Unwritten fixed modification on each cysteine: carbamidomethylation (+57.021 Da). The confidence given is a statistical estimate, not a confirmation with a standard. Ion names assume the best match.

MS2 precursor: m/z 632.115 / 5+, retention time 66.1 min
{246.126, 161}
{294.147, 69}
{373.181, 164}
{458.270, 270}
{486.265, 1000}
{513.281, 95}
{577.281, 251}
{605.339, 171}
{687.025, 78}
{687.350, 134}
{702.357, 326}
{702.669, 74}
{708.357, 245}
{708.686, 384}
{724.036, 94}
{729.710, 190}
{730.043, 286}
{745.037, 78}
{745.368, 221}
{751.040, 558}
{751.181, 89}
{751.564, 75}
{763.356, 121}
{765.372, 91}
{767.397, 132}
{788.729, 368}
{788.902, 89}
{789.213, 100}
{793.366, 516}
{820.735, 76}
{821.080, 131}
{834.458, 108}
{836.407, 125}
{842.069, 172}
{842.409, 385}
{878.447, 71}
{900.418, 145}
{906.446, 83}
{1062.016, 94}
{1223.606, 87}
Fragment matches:
ion	m/z
y2 +M(ox)K	294.147
y4 +PW	577.281
y5 +W	763.356
y6 +H	900.418
y16++	1062.016
y16+++	708.357
y17+++ +Q	751.040
y18+++ +I	788.729
y19+++ +C	842.069
b3 +RES	373.181
b4 +I	486.265
b6 +FC	793.366
b7 +I	906.446
y4-CH4SO	513.281
a4	458.270
a6	765.372
a7	878.447
y16+++ iso1	708.686
y19+++ iso1	842.409
Suggested sequence: RESIFCIQYNVRAFMNVKHWPWM(ox)K - 0.90
Formula: C145H214N40O34S3
Bond coverage: 10 of 23
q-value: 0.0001
Neutral mass: 3155.539 Da

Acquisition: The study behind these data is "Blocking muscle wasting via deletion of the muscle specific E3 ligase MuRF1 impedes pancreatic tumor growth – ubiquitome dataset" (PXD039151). organism=Mus musculus. Experimental condition: material: tibialis anterior muscle (pooled); extract: diGly (K-ε-GG) ubiquitin remnant peptide enrichment. Digestion was done with trypsin. Fragmentation was carried out by HCD, with Orbitrap Fusion Lumos as the instrument.